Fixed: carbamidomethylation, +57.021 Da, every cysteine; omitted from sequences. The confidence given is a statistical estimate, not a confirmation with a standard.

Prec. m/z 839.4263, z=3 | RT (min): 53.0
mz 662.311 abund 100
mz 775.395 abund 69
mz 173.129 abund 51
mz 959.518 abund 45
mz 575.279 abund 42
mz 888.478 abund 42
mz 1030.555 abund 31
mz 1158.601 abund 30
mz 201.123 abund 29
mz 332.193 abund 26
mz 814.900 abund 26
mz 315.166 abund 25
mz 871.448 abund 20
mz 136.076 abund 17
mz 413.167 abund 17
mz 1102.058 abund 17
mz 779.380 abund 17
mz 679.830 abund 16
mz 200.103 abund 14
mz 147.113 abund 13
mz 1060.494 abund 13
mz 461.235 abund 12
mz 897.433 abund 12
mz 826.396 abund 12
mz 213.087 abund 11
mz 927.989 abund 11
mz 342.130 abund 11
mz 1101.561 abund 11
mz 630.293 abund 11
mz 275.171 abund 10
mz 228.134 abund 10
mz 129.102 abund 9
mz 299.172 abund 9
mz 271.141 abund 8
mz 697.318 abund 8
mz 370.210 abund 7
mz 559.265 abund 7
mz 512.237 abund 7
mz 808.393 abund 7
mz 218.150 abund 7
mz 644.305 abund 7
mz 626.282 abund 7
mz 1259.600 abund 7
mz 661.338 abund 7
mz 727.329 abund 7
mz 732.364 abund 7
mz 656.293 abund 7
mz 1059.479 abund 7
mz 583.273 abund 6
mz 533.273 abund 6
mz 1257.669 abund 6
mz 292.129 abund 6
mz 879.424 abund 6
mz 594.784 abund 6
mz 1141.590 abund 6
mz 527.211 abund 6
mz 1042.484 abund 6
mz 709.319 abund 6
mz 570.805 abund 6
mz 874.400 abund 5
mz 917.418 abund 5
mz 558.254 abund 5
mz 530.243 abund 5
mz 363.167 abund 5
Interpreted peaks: 147.113 -> y1 +K, 218.150 -> y2 +A, 275.171 -> y3 +G, 332.193 -> y4 +G, 461.235 -> y5 +E, 575.279 -> y6 +N, 662.311 -> y7 +S, 775.395 -> y8 +L, 888.478 -> y9 +I, 959.518 -> y10 +A, 1030.555 -> y11 +A, 1158.601 -> y12 +Q, 1257.669 -> y13 +V, 1101.561 -> y23(2+), 201.123 -> b2 +SI, 315.166 -> b3 +N, 656.293 -> b6 +PDE, 727.329 -> b7 +A, 826.396 -> b8 +V, 897.433 -> b9 +A, 1060.494 -> b10 +Y, 1259.600 -> b13 +GAA, 129.102 -> y1-H2O, 558.254 -> y6-NH3, 644.305 -> y7-H2O, 871.448 -> y9-NH3, 1141.590 -> y12-NH3, 570.805 -> y12-H2O(2+), 709.319 -> b7-H2O, 808.393 -> b8-H2O, 879.424 -> b9-H2O, 1042.484 -> b10-H2O, 173.129 -> a2, 200.103 -> internal QA, 213.087 -> internal PD, 228.134 -> internal IN, 271.141 -> internal QAA, 292.129 -> internal AYG, 299.172 -> internal AVQ, 342.130 -> internal PDE, 363.167 -> internal AYGA, 370.210 -> internal AAVQ, 413.167 -> internal PDEA, 512.237 -> internal PDEAV, 583.273 -> internal PDEAVA, 136.076 -> imm Y, 1102.058 -> y23(2+) iso1
Peptide candidates: {"SINPDEAVAYGAAVQAAILSNEGGAK": 0.99}
PTMs: none
Calculated mass: 2515.2554 Da
Error: +0.6 ppm
Share of listed intensity explained: 84%
Bond coverage: 20 of 25
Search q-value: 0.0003
Order not shown by the fragments: S1-I2, P4-E6, G11-A13

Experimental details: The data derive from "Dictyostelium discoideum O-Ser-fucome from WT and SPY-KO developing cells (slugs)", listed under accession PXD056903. Source species: Dictyostelium discoideum. O-fucosylated proteins of Dictyostelium discoideum slugs were captured by immunoprecipitation with anti-O-Ser-fucose antibodies. Wild-type AX3 was compared with a spy knockout lacking the O-fucosyltransferase, using three biological replicates with three technical replicates each. Experimental condition: strain: AX3; genotype: wild type; treatment: immunoprecipitation with anti-O-Ser-fucose antibody; extract: anti-FOS immunoprecipitate. Peptides were produced with trypsin as the protease. Acquisition: HCD on Q Exactive Plus.